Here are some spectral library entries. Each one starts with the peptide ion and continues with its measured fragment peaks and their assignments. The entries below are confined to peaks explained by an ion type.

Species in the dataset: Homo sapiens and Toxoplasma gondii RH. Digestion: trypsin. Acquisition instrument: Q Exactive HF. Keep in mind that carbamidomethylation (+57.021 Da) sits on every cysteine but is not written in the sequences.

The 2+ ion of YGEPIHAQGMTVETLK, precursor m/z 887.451
110.072	0.02 "imm(H)"
129.103	0.03 "y1-H2O"
130.087	0.02 "y1-NH3"
136.076	0.02 "imm(Y)"
147.113	0.04 "y1"
221.093	0.03 "b2"
260.198	0.05 "y2"
284.125	0.02 "internal GEP"
348.204	0.02 "internal PIH"
350.135	0.05 "b3"
361.245	0.08 "y3"
447.185	0.03 "b4"
490.288	0.11 "y4"
532.278	0.05 "a5"
547.299	0.05 "internal PIHAQ"
560.272	0.05 "b5"
584.268	0.10 "b11-H2O^2"
589.353	0.03 "y5"
598.810	0.03 "y11-H2O^2"
607.819	0.36 "y11^2"
669.339	0.20 "a6"
690.399	0.05 "y6"
697.329	0.24 "b6"
707.328	0.06 "b13^2"
712.882	0.54 "y13^2"
740.373	0.07 "a7"
768.373	0.26 "b7"
878.456	0.39 "y8"
878.919	0.11 "p-NH3^2"
896.429	0.24 "b8"
953.437	0.10 "b9"
989.496	0.40 "y9-NH3"
1006.518	0.21 "y9"
1059.546	0.10 "y10-H2O"
1077.559	0.95 "y10"
1084.490	0.31 "b10"
1167.540	0.24 "b11-H2O"
1185.535	0.39 "b11"
1214.623	1.00 "y11"
1284.605	0.34 "b12"
1413.632	0.22 "b13"
1497.667	0.18 "b14-NH3"
P(correct): 99%

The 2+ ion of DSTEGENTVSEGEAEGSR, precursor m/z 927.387
175.119	0.01 "y1"
286.104	0.03 "b3-H2O"
319.174	0.04 "y3"
519.254	0.06 "y5"
705.316	0.17 "y7"
834.364	0.12 "y8"
921.393	1.00 "y9"
1020.463	0.43 "y10"
1121.506	0.32 "y11"
1235.557	0.25 "y12"
P(correct): 99%

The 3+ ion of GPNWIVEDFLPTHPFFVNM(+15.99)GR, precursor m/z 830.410
110.072	0.01 "imm(H)"
269.125	0.03 "b3"
318.157	0.01 "internal PTH-H2O"
336.168	0.02 "internal PTH"
376.187	0.01 "internal DFL"
392.147	0.03 "internal EDF"
398.182	0.02 "internal PNW"
427.210	0.10 "a4"
438.177	0.02 "b4-NH3"
455.203	0.05 "b4"
457.230	0.02 "internal IVED"
492.243	0.03 "y8^2"
493.220	0.01 "y4"
528.280	0.02 "internal WIVE"
540.294	0.05 "a5"
551.263	0.08 "b5-NH3"
560.773	0.03 "y9^2"
568.294	0.02 "b5"
592.289	0.02 "y5"
627.823	0.10 "y11-CH4SO^2"
639.361	0.01 "a6"
650.333	0.02 "b6-NH3"
659.823	0.19 "y11^2"
667.356	0.02 "b6"
675.363	0.04 "y6-CH4SO"
684.366	0.04 "y12-CH4SO^2"
716.367	0.05 "y12^2"
739.356	0.04 "y6"
779.373	0.01 "b7-NH3"
847.411	0.05 "y14^2"
879.939	0.06 "y15-CH4SO^2"
911.936	0.10 "y15^2"
919.479	0.79 "y8-CH4SO"
929.470	0.12 "y16-CH4SO^2"
961.470	0.13 "y16^2"
966.461	0.04 "y8-NH3"
983.479	0.67 "y8"
1018.005	0.05 "y17^2"
1056.536	0.12 "y9-CH4SO"
1120.538	0.07 "y9"
1254.640	1.00 "y11-CH4SO"
1301.617	0.05 "y11-NH3"
1318.639	0.65 "y11"
1367.723	0.07 "y12-CH4SO"
P(correct): 99%

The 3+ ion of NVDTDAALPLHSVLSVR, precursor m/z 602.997
175.120	0.02 "y1"
186.124	0.04 "a2"
201.124	0.01 "internal LS"
214.119	0.02 "b2"
399.237	0.05 "y7^2"
403.148	0.02 "internal DTDA"
474.304	0.01 "y4"
504.306	0.08 "y9^2"
560.847	0.02 "y10^2"
573.373	0.02 "y5"
647.393	0.01 "internal PLHSVL"
660.405	0.11 "y6"
779.456	0.02 "y7-H2O"
797.463	0.14 "y7"
910.549	0.03 "y8"
1007.602	1.00 "y9"
1120.682	0.10 "y10"
P(correct): 99%